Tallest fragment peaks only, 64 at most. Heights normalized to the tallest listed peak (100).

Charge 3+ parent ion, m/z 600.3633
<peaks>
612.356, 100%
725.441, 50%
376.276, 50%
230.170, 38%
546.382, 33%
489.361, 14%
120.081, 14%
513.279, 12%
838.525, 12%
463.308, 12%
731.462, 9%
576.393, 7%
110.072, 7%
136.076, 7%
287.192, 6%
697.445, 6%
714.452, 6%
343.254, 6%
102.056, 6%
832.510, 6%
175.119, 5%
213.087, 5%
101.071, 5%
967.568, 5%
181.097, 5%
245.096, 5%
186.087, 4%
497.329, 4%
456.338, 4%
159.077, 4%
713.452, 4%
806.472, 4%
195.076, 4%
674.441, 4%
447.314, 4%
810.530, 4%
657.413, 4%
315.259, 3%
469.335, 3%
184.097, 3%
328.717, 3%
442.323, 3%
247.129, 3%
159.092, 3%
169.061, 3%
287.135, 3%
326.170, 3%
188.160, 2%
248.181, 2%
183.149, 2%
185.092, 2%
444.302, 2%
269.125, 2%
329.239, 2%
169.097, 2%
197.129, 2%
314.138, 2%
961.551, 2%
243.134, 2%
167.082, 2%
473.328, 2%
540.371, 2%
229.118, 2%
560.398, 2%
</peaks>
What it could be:
#1 [+229.1629]-GPLDLIETGQGLK[+229.1629]	firm, 99%
Modifications: a TMT 6/10/11-plex tag on the N-terminus and a TMT 6/10/11-plex tag on K13; Molecular formula: C75[13C]8H141N17[15N]2O24; Calculated mass: 1798.0606 Da; Precursor error: +4.2 ppm; Bond coverage: 11 of 12; Protein match: Pleckstrin homology-like domain family B member 1 (Phldb1, Q6PDH0); Protein's organism: Mus musculus; Observed mass: 1798.068 Da
Marked peaks: immonium Q at 101.071, immonium E at 102.056, internal-TG at 159.077, internal-GQ at 186.087, internal-LD at 229.118, tag ion at 230.170, internal-IE at 243.134, internal-TGQ-H2O at 269.125, internal-TGQ at 287.135, b1 at 287.192, internal-PLD at 326.170, y1 at 376.276, a3 at 469.335, y2 at 489.361, b3 at 497.329, y3 at 546.382, b4 at 612.356, y4-NH3 at 657.413, y4 at 674.441, a5 at 697.445, b5 at 725.441, y5 at 731.462, a6 at 810.530, y6 at 832.510, b6 at 838.525, y7 at 961.551, b7 at 967.568

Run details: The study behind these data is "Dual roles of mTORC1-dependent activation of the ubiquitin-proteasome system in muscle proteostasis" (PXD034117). Source organism: Mus musculus. The sample: material: skeletal muscle. Protein digestion was performed with trypsin. Tandem mass spectra were obtained on Q Exactive HF.